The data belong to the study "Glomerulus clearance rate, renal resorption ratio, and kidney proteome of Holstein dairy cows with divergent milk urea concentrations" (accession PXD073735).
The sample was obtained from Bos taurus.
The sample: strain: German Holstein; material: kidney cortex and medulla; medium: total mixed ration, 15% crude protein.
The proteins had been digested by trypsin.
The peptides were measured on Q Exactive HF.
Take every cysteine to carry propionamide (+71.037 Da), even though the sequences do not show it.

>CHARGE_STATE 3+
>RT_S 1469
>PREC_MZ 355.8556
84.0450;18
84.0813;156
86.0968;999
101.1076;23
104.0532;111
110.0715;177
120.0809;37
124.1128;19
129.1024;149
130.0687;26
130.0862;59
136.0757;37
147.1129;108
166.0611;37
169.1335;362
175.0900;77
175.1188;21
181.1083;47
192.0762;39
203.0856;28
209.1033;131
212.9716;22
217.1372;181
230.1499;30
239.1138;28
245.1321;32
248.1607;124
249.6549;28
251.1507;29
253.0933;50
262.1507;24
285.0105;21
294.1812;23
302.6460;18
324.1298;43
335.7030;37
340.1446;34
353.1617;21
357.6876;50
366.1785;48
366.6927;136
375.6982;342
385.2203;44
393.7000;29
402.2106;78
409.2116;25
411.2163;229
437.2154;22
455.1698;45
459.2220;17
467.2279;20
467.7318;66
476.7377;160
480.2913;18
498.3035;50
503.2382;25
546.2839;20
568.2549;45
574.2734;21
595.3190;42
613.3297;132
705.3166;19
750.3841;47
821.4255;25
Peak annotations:
| m/z | ion |
|---|---|
| 147.11 | y_1 |
| 248.16 | y_2 |
| 385.22 | y_3 |
| 498.30 | y_4 |
| 249.65 | y_4^2 |
| 613.33 | y_5 |
| 750.38 | y_6 |
| 375.70 | y_6^2 |
| 821.43 | y_7 |
| 411.22 | y_7^2 |
| 476.74 | y_8^2 |
| 245.13 | b_2 |
| 568.25 | b_5 |
| 129.10 | y_1-H2O |
| 130.09 | y_1-NH3 |
| 230.15 | y_2-H2O |
| 480.29 | y_4-H2O |
| 595.32 | y_5-H2O |
| 366.69 | y_6-H2O^2 |
| 402.21 | y_7-H2O^2 |
| 467.73 | y_8-H2O^2 |
| 217.14 | a_2 |
| 175.09 | internal MA-CO |
| 181.11 | internal AH-CO |
| 203.09 | internal MA |
| 209.10 | internal AH |
| 239.11 | internal HT |
| 251.15 | internal IH |
| 253.09 | internal HD |
| 324.13 | internal AHD |
| 340.14 | internal MAH |
| 366.18 | internal HDI |
| 437.22 | internal AHDI |
| 455.17 | internal MAHD |
| 467.23 | internal DIHT |
| 503.24 | internal HDIH |
| 84.08 | immonium K-NH3 |
| 86.10 | immonium L/I |
| 101.11 | immonium K |
| 104.05 | immonium M |
| 110.07 | immonium H |
Likeliest peptide: LMAHDIHTK - confident
PTMs: none | Formula: C46H76N14O13S | Theoretical neutral mass: 1064.5437 Da | Precursor error: +1.2 ppm | Intensity explained: 82% | Source protein: N-acetyltaurine hydrolase (PTER, A6QLJ8) | Observed mass: 1064.545 Da | Residues whose order the peaks leave open: none